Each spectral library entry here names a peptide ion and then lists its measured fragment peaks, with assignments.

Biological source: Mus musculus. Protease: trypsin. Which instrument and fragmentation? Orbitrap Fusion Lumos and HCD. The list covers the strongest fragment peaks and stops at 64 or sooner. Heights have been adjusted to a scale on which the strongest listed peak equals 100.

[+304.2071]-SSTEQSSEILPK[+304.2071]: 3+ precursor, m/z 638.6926
* 110.071 7
* 120.081 9
* 136.076 6
* 178.260 16
* 200.103 7
* 230.170 20
* 272.172 7
* 274.690 13 y2++
* 303.201 19
* 305.214 10 cleaved tag
* 323.225 7
* 329.145 6
* 346.185 11
* 355.187 7
* 388.288 7
* 420.241 20
* 448.270 8
* 450.279 14
* 451.320 49 y1
* 453.729 7
* 462.733 8
* 488.241 6
* 502.770 9
* 508.342 20
* 535.269 8
* 548.373 69 y2
* 564.405 15
* 580.326 11 b3
* 581.805 10
* 605.395 50
* 641.341 8
* 641.844 9
* 655.340 13
* 661.459 7 y3
* 674.343 6
* 677.488 17
* 690.404 7
* 690.904 10
* 709.369 18 b4
* 747.917 19
* 748.418 21
* 776.557 6
* 787.427 6
* 837.427 13 b5
* 842.953 7
* 858.465 5
* 870.462 7
* 870.964 12
* 877.465 5
* 877.967 12
* 878.466 15
* 878.971 33
* 879.472 61
* 879.974 100
* 894.474 7
* 1140.536 15 b8
* 1224.684 6
* 1281.678 13
* 1309.671 9
* 1338.707 6
* 1339.709 8
* 1599.804 8
* 1601.811 11
* 1603.826 19
Confidence in the match: near certain, 99%

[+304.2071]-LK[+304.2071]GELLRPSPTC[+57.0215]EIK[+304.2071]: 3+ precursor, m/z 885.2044
* 102.051 2
* 103.106 2
* 104.359 2
* 112.648 2
* 138.635 4
* 138.691 3
* 143.277 3
* 155.128 3
* 173.150 6
* 175.119 8
* 178.167 6
* 178.260 49
* 184.072 3
* 230.170 27
* 232.177 22
* 245.287 3
* 246.817 3
* 305.214 20 cleaved tag
* 322.241 7
* 323.225 10
* 364.083 3
* 365.137 3
* 388.287 8
* 390.304 6 a1
* 418.300 11 b1
* 451.320 33 y1
* 550.390 9
* 564.406 8 y2
* 608.367 4
* 664.476 4
* 679.965 4
* 693.446 6 y3
* 702.879 4
* 709.973 5 b7++
* 800.534 5
* 809.970 6
* 829.843 4
* 850.604 8 b2
* 854.476 4
* 879.857 4
* 942.513 4
* 1036.668 7 b4
* 1045.603 8 b13++
* 1046.103 15 b13++ isotope
* 1051.582 7 y6
* 1102.141 7 b14++
* 1118.649 5 y14++
* 1175.701 7
* 1211.716 6
* 1235.661 8 y8
* 1238.724 7
* 1239.229 16
* 1241.741 5
* 1242.227 7
* 1247.235 26
* 1247.732 100
* 1250.243 47
* 1262.237 8
* 1835.005 4
Confidence in the match: near certain, 99%

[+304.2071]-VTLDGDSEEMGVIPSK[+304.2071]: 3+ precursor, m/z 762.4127
* 102.055 6 imm E
* 104.053 5 imm M
* 120.081 3
* 136.075 3
* 175.119 2
* 178.256 7
* 178.266 7
* 184.073 3
* 187.144 3
* 199.071 5 SE-H2O internal
* 210.025 4
* 217.082 5 SE internal
* 230.170 9
* 241.082 4 EE-H2O internal
* 242.077 3
* 243.080 3
* 259.092 6 EE internal
* 261.053 4
* 288.083 3 DGD internal
* 305.216 7 cleaved tag
* 318.206 14 y3++
* 323.226 14
* 328.114 3 SEE-H2O internal
* 332.091 3
* 346.125 3 SEE internal
* 357.106 3
* 388.287 5
* 395.734 3
* 404.283 14 b1
* 444.244 3
* 450.317 4
* 451.320 29 y1
* 453.249 7
* 455.195 4
* 461.134 5
* 487.759 5
* 496.765 7
* 505.331 9 b2
* 520.339 2 y2-H2O
* 538.351 18 y2
* 548.374 4
* 552.282 15
* 561.283 7
* 564.404 4
* 607.795 5
* 616.803 8
* 617.397 3 y3-H2O
* 618.414 15 b3
* 625.808 5
* 634.402 6
* 635.405 100 y3
* 733.441 21 b4
* 748.489 15 y4
* 790.462 4 b5
* 904.583 3 y6
* 905.491 33 b6
* 974.508 8 b7-H2O
* 992.519 12 b7
* 1103.557 4 b8-H2O
* 1121.566 15 b8
* 1232.591 5 b9-H2O
* 1250.606 18 b9
* 1438.675 9 b11
* 1537.739 4 b12
Confidence in the match: near certain, 99%

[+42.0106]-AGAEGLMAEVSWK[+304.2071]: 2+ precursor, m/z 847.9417
* 102.736 5
* 108.121 5
* 112.636 6
* 118.094 6
* 135.296 7
* 141.817 7
* 158.964 19
* 168.367 6
* 171.076 10 b2
* 176.427 7
* 178.258 100
* 178.267 26
* 230.170 14
* 242.113 34 b3
* 253.625 8
* 258.109 18 GAE internal
* 264.407 9
* 271.280 8
* 305.215 12 cleaved tag
* 315.129 22 GAEG internal
* 363.034 11
* 363.608 10
* 371.156 22 b4
* 428.178 79 b5
* 450.315 8
* 451.320 46 y1
* 483.580 10
* 541.263 59 b6
* 637.399 27 y2
* 672.305 12 b7
* 724.432 55 y3
* 823.497 11 y4
* 886.944 11
* 952.538 16 y5
* 1023.578 18 y6
* 1154.626 12 y7
* 1494.237 10
Confidence in the match: near certain, 99%

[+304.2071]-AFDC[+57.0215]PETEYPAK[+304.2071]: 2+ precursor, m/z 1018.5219
* 116.669 8
* 117.492 7
* 119.467 6
* 125.825 7
* 178.256 100
* 178.266 54
* 210.026 11
* 230.170 12
* 241.769 11
* 305.214 16 cleaved tag
* 348.256 12 a1
* 376.251 16 b1
* 451.320 16 y1
* 615.008 11
* 619.412 60 y3
* 638.347 38 b3
* 774.401 14
* 782.470 21 y4
* 798.380 22 b4
* 836.281 11
* 1024.479 15 b6
* 1238.669 15 y8
* 1254.564 16 b8
* 1628.240 13
Confidence in the match: near certain, 99%

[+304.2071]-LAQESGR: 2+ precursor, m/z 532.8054
* 101.053 2
* 101.071 2 imm Q
* 101.164 2
* 102.055 3 imm E
* 110.071 8
* 112.087 5 imm R-NH3
* 115.087 2
* 116.071 2
* 158.093 13 y1-NH3
* 172.108 2
* 175.119 22 y1
* 178.258 2
* 200.103 3
* 210.025 3
* 215.114 7 y2-NH3
* 230.171 10
* 232.141 4 y2
* 232.177 2
* 258.109 2
* 302.146 7 y3-NH3
* 305.215 7 cleaved tag
* 309.202 2
* 319.173 34 y3
* 323.226 5
* 329.146 3 AQE internal
* 390.304 6 a1
* 418.299 20 b1
* 431.188 2 y4-NH3
* 448.215 3 y4
* 489.336 18 b2
* 506.364 2
* 511.795 2
* 523.801 6 prec-H2O++
* 524.296 3 prec-NH3++
* 542.302 2
* 559.246 3 y5-NH3
* 576.273 4 y5
* 579.330 2
* 589.401 2 a3
* 592.827 2
* 617.396 18 b3
* 630.284 3 y6-NH3
* 647.311 15 y6
* 718.443 5 a4
* 746.439 18 b4
* 753.395 2
* 760.396 5
* 817.418 4
* 833.477 6 b5
* 835.442 14
* 848.448 2
* 886.450 3
* 887.444 7
* 889.454 7
* 890.458 8
* 892.463 15
* 904.468 65
* 907.479 64
* 908.482 87
* 909.488 100
* 933.467 6
* 934.470 7
* 936.477 7
* 938.484 8
Confidence in the match: near certain, 99%